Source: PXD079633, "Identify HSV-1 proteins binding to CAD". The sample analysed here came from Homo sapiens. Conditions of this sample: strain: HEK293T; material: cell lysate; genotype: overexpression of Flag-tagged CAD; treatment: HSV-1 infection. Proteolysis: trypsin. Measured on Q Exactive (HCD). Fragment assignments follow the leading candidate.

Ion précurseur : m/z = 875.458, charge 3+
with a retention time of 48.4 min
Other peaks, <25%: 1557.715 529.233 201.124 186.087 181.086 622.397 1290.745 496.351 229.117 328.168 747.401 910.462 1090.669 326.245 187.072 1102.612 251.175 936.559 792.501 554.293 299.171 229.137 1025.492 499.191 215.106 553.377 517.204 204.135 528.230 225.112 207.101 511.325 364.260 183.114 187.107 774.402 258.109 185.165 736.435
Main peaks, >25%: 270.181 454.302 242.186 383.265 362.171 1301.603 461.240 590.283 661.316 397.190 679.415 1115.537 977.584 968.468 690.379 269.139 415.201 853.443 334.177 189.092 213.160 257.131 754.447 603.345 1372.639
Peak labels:
603.345 → y6
690.379 → y7 +S
853.443 → y8 +Y
968.468 → y9 +D
1115.537 → y10 +F
1301.603 → y12 +GE
1372.639 → y13 +A
1557.715 → y15 +GQ
270.181 → b2 +(cam)-VL
383.265 → b3 +I
496.351 → b4 +L
754.447 → b8
622.397 → b6-H2O
679.415 → b7-H2O
736.435 → b8-H2O
936.559 → b10-H2O
242.186 → a2
258.109 → internal AGE
299.171 → internal IGQ
Assignment: (cam)-VLILGSGGLSIGQAGEFDYSGSQAIK
Match probability: 70%
Other possibilities: something else (30%)
Observed mass: 2623.352 Da